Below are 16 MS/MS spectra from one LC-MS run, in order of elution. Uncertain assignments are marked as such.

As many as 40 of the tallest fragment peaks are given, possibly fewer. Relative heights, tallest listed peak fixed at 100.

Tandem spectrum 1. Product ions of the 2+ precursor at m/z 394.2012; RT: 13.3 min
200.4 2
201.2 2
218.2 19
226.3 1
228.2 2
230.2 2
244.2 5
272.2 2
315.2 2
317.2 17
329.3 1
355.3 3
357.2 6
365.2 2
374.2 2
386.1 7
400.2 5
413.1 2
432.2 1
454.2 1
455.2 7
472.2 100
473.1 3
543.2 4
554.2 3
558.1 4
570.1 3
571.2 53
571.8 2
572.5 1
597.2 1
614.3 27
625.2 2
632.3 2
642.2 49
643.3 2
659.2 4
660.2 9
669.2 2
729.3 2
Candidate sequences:
1) TQNEAPK, likely
Ions assigned:
mz,ion
244.2,y2
455.2,b4-H2O
558.1,y5

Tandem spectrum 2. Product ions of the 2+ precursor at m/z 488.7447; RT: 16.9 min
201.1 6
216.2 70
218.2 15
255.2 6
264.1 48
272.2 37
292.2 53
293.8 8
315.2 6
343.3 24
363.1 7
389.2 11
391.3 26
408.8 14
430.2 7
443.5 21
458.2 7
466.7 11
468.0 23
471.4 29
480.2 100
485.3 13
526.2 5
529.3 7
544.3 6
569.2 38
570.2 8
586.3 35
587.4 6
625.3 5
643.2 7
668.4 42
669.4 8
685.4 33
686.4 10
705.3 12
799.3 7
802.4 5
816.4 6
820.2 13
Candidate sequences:
1) C(cam)MVTGRPR, near certain
Ions assigned:
mz,ion
255.2,y2-NH3
264.1,a2
272.2,y2
292.2,b2
293.8,y5++
343.3,y6++
363.1,a3
391.3,b3
408.8,y7++
480.2,precursor-H2O++
485.3,y4
586.3,y5
587.4,y5 M+1
685.4,y6
686.4,y6 M+1
705.3,b6
799.3,y7-NH3
802.4,b7
816.4,y7

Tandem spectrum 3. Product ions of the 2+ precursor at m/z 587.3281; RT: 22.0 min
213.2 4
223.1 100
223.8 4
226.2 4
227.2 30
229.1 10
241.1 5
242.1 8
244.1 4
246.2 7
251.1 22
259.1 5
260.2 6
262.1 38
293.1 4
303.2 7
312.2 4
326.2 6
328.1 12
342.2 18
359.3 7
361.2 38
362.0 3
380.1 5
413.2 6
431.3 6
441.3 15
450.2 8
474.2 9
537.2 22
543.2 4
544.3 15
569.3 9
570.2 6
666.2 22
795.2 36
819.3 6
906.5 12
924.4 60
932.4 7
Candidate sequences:
1) LQIEQHLHR, very likely
Ions assigned:
mz,ion
242.1,b2
312.2,y2
544.3,y4-H2O
819.3,y6
932.4,y7

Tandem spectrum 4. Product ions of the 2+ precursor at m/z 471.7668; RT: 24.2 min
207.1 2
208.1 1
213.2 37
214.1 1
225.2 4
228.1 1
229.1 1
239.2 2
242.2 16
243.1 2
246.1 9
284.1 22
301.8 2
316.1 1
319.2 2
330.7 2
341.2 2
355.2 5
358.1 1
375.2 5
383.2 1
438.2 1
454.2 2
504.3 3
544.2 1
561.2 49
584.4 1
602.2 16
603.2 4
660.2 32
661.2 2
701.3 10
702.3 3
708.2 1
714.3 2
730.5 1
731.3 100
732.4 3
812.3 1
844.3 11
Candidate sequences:
1) LQVPADATK, very likely
Ions assigned:
mz,ion
225.2,b2-NH3
242.2,b2
301.8,y6++
341.2,b3
602.2,y6
603.2,y6 M+1
701.3,y7
702.3,y7 M+1

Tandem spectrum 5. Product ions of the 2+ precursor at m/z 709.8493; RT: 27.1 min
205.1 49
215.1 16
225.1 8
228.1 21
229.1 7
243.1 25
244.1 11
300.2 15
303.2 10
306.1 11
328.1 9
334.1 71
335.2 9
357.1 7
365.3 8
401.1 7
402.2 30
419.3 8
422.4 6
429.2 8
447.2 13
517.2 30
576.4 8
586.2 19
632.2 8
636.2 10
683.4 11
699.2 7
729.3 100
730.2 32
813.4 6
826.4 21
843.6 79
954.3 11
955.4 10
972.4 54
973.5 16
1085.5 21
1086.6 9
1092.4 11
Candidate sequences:
1) FGELENPDDVKR, near certain
Ions assigned:
mz,ion
205.1,b2
303.2,y2
306.1,a3
334.1,b3
365.3,y6++
402.2,y3
419.3,a4
422.4,y7++
429.2,b4-H2O
447.2,b4
517.2,y4
576.4,b5
632.2,y5
636.2,y11++
729.3,y6
730.2,y6 M+1
826.4,y7-NH3
843.6,y7
972.4,y8
973.5,y8 M+1
1085.5,y9
1086.6,y9 M+1

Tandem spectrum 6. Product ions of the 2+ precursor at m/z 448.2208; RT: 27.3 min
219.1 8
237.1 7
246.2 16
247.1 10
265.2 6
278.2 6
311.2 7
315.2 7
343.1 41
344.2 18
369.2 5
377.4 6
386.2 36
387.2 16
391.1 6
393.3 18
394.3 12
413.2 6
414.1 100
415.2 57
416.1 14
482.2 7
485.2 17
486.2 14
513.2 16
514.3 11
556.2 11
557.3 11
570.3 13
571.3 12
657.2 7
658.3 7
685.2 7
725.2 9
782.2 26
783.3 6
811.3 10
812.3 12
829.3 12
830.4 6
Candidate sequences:
1) LGNEGFMK, very likely
Ions assigned:
mz,ion
278.2,y2
414.1,b4
482.2,y4
725.2,y6
782.2,y7
783.3,y7 M+1

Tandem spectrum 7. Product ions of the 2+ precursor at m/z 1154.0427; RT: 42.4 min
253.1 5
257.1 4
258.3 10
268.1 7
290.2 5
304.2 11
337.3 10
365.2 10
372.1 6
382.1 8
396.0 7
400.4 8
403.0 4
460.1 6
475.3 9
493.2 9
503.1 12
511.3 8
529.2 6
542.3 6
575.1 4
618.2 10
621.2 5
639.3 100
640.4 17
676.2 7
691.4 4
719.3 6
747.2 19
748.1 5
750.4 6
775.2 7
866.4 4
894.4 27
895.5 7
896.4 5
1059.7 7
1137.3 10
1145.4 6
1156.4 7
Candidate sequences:
1) AFFHDEFPEQYQEPPGLQK, very likely
Ions assigned:
mz,ion
257.1,y2-H2O
475.3,a4
503.1,b4
542.3,y5
618.2,b5
621.2,y6-H2O
639.3,y6
640.4,y6 M+1
719.3,a6
747.2,b6
748.1,b6 M+1
750.4,y7-H2O
866.4,a7
894.4,b7
895.5,b7 M+1

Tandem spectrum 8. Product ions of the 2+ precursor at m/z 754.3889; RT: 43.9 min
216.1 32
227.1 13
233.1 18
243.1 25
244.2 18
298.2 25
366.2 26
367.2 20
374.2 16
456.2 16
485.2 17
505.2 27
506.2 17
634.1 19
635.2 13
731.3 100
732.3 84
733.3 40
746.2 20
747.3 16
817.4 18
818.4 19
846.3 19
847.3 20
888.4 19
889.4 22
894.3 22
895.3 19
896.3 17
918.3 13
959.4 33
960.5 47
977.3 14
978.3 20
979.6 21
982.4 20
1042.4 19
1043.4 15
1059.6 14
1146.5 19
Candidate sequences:
1) TNFSVAAAFNPNVR, very likely
Ions assigned:
mz,ion
216.1,b2
485.2,y4
746.2,y6
817.4,y7
888.4,y8
959.4,y9

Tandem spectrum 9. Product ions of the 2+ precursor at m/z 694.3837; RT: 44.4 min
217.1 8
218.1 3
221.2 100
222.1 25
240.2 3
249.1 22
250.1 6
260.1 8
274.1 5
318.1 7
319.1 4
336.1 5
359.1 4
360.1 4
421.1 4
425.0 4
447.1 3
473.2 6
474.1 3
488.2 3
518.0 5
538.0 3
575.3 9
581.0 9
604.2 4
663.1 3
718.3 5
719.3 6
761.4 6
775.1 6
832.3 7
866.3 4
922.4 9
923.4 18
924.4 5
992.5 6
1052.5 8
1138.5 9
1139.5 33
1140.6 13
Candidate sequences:
1) AGVPAAAAQLLYDK, very likely
Ions assigned:
mz,ion
581.0,y11++
719.3,b9-H2O
761.4,y6-H2O
992.5,y9

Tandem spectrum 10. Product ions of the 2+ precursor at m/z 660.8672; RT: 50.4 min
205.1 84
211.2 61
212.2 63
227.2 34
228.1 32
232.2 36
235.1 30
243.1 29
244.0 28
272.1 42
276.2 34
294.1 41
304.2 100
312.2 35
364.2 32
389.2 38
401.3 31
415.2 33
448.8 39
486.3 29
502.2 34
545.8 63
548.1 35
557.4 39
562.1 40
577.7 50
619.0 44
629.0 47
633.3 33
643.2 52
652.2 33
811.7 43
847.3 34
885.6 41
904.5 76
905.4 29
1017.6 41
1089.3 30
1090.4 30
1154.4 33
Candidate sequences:
1) GM(ox)VIGPTFLLEK, near certain
Ions assigned:
mz,ion
205.1,b2
276.2,y2 or a3
304.2,b3
389.2,y3
502.2,y4
652.2,precursor-H2O++
847.3,y7
904.5,y8
905.4,y8 M+1
1017.6,y9

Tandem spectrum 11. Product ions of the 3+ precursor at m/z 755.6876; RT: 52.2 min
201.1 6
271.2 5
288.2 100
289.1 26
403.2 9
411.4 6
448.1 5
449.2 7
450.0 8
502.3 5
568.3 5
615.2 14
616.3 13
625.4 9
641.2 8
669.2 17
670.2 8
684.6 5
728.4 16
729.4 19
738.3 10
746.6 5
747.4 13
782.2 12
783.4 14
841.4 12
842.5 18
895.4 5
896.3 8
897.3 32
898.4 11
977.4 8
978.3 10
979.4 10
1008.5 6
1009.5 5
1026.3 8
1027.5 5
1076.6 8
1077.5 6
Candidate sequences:
1) GFGVHGFFQVYEPMTEYTR, very likely
Ions assigned:
mz,ion
449.2,y7++
568.3,y4
669.2,y5
670.2,y5 M+1
684.6,b12++
782.2,y12++ or y6-H2O
783.4,y6-NH3
897.3,y7
898.4,y7 M+1
977.4,b9
1008.5,y8-H2O
1026.3,y8
1027.5,y8 M+1
1076.6,b10
1077.5,b10 M+1

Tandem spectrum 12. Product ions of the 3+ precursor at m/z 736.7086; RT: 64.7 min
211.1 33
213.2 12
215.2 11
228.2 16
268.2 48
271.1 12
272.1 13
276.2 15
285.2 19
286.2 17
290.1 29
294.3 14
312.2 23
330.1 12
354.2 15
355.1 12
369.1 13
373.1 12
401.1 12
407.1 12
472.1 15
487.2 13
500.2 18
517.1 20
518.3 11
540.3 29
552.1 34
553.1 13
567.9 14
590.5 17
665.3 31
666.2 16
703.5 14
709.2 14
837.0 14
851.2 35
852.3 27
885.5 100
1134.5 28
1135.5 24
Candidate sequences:
1) GNVTYPITIDPSVWIFDDR, very likely
Ions assigned:
mz,ion
268.2,b5++
271.1,b3
272.1,y2-H2O
290.1,y2
354.2,b4-H2O
517.1,b5-H2O
552.1,y4
553.1,y4 M+1
567.9,y9++
665.3,y5
666.2,y5 M+1
851.2,y6
1134.5,y9
1135.5,y9 M+1

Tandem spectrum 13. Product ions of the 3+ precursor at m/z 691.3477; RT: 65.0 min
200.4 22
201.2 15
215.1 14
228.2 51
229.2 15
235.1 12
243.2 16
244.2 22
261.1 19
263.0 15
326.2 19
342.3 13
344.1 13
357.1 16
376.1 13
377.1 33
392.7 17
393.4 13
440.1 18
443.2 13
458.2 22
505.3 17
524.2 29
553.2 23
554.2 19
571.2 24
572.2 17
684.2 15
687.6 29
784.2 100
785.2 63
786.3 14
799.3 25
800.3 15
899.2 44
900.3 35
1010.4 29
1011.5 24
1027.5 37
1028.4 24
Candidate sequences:
1) NLETLIDFVQDPYFTEK, near certain
Ions assigned:
mz,ion
228.2,b2
344.1,y5++
357.1,b3
377.1,y3
392.7,y6++
440.1,b4-H2O
458.2,b4
524.2,y4
553.2,b5-H2O
571.2,b5
684.2,b6 or b12-H2O++
784.2,y6
785.2,y6 M+1
799.3,b7
800.3,b7 M+1
899.2,y7 or b15++
1027.5,y8
1028.4,y8 M+1

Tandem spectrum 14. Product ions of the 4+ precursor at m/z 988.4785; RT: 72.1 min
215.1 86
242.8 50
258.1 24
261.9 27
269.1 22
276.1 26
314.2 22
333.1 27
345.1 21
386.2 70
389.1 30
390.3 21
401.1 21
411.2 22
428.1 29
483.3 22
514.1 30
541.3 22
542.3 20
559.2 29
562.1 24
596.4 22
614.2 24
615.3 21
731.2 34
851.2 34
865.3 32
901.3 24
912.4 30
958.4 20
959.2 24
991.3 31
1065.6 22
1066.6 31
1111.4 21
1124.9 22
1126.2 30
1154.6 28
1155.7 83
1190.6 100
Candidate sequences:
1) TLVNMPGNMLTATDLASYAEELAAKYDFEC(cam)EILEK, very likely
Ions assigned:
mz,ion
215.1,b2
258.1,y2-H2O
276.1,y2
314.2,b3
389.1,y3
411.2,b4-NH3
428.1,b4
541.3,b5-H2O
559.2,b5
614.2,y5-NH3
958.4,b9
1154.6,y19++ or b11-H2O

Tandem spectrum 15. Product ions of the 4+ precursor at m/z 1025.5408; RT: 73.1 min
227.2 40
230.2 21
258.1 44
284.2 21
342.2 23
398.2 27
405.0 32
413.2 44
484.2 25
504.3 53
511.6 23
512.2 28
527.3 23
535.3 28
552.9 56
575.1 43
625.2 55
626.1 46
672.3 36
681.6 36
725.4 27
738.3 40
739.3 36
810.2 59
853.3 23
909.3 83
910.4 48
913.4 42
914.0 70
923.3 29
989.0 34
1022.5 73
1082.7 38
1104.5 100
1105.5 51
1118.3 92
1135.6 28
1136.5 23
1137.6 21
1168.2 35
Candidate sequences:
1) AIVNPGEEVIIPEPC(cam)FVAYDALVSLAGGIPVHVHTTADK, very likely
Ions assigned:
mz,ion
284.2,b3
398.2,b4
504.3,y9++
535.3,y5
552.9,y10++
672.3,y6
810.2,b8 or b15++
909.3,b9
910.4,b9 M+1
989.0,y28+++
1022.5,b10
1082.7,y21++
1104.5,y10
1105.5,y10 M+1
1118.3,y22++
1135.6,b11
1136.5,b11 M+1

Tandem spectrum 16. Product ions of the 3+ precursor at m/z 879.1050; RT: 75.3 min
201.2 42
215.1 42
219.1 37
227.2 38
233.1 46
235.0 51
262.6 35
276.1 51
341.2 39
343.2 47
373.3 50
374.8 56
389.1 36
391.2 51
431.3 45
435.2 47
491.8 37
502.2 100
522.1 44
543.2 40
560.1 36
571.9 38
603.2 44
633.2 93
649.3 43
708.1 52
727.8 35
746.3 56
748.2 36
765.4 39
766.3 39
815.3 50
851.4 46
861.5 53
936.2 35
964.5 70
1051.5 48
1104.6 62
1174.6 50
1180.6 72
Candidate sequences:
1) QFLNYTLTGVGGFMAASMLMPMVR, very likely
Ions assigned:
mz,ion
276.1,b2
389.1,b3
502.2,y4
633.2,y5
746.3,y6
765.4,b14++
964.5,y8
1180.6,y22++

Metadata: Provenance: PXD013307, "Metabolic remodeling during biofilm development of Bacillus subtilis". The sample under study is from Bacillus subtilis subsp. subtilis NCIB 3610 = ATCC 6051 = DSM 10. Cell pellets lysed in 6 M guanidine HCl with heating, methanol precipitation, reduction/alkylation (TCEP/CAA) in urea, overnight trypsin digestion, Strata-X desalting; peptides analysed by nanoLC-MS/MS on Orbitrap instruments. Cleavage enzyme: trypsin. Fragmentation by HCD. Fragment m/z values are accurate only to about 0.5.